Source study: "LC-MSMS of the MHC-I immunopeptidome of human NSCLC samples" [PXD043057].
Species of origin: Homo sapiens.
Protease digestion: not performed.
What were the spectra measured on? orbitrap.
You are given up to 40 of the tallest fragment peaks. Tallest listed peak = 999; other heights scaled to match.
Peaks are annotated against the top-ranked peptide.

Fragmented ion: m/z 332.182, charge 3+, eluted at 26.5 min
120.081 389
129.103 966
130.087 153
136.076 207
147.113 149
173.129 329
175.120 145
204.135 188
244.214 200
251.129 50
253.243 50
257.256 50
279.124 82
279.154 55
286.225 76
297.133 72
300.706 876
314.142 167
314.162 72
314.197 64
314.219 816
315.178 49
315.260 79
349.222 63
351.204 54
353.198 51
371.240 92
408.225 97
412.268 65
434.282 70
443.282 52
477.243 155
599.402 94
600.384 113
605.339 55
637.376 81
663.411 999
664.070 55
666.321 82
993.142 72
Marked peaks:
y1-18 129.103
imm F 120.081
a2 173.129
y2 204.135
y5-18 477.243
y1-17 130.087
y1 147.113
y4 408.225
y7 666.321
b7-17^2 314.162
y3 351.204
Leading candidate: SLKNGSGFGK
Est. probability: 99%
Monoisotopic mass: 993.5243 Da; Matched intensity: 35%; Backbone bonds with an ion: 5 of 9; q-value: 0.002; Protein match: Endothelial PAS domain-containing protein 1 (EPAS1, Q99814)